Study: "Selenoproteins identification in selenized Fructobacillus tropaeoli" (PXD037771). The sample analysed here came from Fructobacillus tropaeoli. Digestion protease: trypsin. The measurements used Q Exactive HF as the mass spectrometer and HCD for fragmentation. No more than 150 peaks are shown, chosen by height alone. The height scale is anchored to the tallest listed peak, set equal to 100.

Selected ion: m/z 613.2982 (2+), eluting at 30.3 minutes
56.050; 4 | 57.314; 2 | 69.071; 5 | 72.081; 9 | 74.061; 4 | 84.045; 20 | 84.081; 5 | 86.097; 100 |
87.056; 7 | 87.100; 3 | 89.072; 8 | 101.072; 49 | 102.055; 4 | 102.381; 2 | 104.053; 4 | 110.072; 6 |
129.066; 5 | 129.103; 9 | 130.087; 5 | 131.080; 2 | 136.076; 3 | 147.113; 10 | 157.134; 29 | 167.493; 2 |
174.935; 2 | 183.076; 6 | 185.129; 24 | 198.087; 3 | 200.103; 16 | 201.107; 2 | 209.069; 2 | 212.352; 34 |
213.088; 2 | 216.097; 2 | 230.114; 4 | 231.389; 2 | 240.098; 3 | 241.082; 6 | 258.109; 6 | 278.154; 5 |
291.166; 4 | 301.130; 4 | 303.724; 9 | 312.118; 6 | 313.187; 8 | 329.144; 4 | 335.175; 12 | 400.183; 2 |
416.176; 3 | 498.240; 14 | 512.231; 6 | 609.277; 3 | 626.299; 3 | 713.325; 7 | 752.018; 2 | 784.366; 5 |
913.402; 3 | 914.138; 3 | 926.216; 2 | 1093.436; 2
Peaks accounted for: y_1 at 147.113, y_2 at 278.154, y_3 at 335.175, y_4 at 498.240, y_5 at 626.299, y_6 at 713.325, y_7 at 784.366, y_8 at 913.402, b_2 at 185.129, b_3 at 313.187, y_1-H2O at 129.103, y_1-NH3 at 130.087, y_5-NH3 at 609.277, y_9-H2O++ at 512.231, a_2 at 157.134, internal-SQ-H2O at 198.087, internal-AQ at 200.103, internal-SQ at 216.097, internal-QE-CO at 230.114, internal-QE-H2O at 240.098, internal-QE at 258.109, internal-AQE at 329.144, internal-AQEA at 400.183, internal-QEAS at 416.176, imm(E-H2O) at 84.045, imm(K-NH3) at 84.081, imm(L/I) at 86.097, imm(Q) at 101.072, imm(E) at 102.055, imm(M) at 104.053, imm(Y) at 136.076, imm(L/I) M+1 at 87.100, internal-AQ M+1 at 201.107
Rank 1: IAQEASQYGMK
Est. probability: 99%
Formula: C52H84N14O18S | Monoisotopic mass: 1224.5809 Da | Precursor error: +0.8 ppm | Intensity explained: 73% | Cleavages seen: 9 of 10 | From protein: Arabinogalactan endo-beta-1,4-galactanase (R53137_KAKDMLNK_00482, A0ABN9YN89) | Protein's organism: Fructobacillus tropaeoli | Precursor neutral mass: 1224.582 Da | Stretches of unproven order: I1-A2